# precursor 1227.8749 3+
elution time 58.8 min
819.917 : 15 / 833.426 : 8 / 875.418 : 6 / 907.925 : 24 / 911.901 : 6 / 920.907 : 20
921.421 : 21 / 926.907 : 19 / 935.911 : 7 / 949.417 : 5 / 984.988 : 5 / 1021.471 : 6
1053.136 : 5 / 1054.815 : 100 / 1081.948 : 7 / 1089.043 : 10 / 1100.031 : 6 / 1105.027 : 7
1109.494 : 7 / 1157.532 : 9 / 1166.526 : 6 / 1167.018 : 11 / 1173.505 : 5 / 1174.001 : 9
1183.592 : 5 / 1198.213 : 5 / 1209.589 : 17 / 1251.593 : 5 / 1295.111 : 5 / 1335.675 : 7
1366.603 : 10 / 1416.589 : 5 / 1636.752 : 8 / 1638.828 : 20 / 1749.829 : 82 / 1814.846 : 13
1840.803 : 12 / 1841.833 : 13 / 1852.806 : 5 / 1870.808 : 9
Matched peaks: 1335.675 -> y11+ | 833.426 -> y14++ | 1100.031 -> y21++
Peptide call: [Acetyl]-M[Oxidation]ETESEQNSSSTNGSSSSGASSRPQIAQMSLYER
Estimated probability: 60%
Could also be: other, probability 40%

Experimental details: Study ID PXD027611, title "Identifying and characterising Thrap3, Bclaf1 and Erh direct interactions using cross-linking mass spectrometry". The sample comes from Mus musculus. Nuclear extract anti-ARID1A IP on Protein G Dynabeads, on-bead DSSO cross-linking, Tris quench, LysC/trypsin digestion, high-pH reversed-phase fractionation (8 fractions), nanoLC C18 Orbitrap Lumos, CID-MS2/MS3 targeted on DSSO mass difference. The sample: strain: mouse embryonic stem cells; material: nuclear extract; treatment: DSSO cross-linking; extract: anti-ARID1A immunoprecipitation, high-pH reversed-phase fractionated. Proteins were digested with trypsin. MS2 spectra: CID, acquired on Orbitrap Fusion Lumos.